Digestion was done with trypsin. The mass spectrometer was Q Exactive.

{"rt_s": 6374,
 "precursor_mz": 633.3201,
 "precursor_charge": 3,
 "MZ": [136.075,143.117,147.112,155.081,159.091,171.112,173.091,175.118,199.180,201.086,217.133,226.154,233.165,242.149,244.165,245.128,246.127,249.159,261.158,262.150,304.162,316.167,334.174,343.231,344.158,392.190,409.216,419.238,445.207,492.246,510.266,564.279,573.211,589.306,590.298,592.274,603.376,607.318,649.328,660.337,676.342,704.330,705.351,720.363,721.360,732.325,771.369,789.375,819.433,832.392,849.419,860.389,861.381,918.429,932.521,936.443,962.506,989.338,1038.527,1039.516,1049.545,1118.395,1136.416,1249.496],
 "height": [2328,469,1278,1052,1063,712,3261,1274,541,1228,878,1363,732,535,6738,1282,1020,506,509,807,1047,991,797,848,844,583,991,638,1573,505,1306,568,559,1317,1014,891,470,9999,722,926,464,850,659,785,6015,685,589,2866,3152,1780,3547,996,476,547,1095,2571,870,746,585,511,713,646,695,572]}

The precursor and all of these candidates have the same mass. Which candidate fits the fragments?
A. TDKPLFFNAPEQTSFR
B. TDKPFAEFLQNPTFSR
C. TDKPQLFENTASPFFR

Answer B: TDKPFAEFLQNPTFSR.

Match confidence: firm, 99%
Marked peaks:
* 173.091 = b_3^2
* 175.118 = y_1
* 201.086 = internal AE
* 226.154 = internal KP
* 233.165 = internal FL-28
* 242.149 = internal LQ
* 245.128 = y_2-17
* 261.158 = internal FL
* 262.150 = y_2
* 304.162 = y_5^2
* 316.167 = internal PFA
* 392.190 = y_3-17
* 409.216 = y_3
* 445.207 = internal PFAE
* 510.266 = y_4
* 590.298 = y_5-17
* 592.274 = internal PFAEF
* 607.318 = y_5
* 660.337 = b_6
* 704.330 = y_6-17
* 721.360 = y_6
* 771.369 = b_7-18
* 789.375 = b_7
* 832.392 = y_7-17
* 849.419 = y_7
* 918.429 = b_8-18
* 936.443 = b_8
* 962.506 = y_8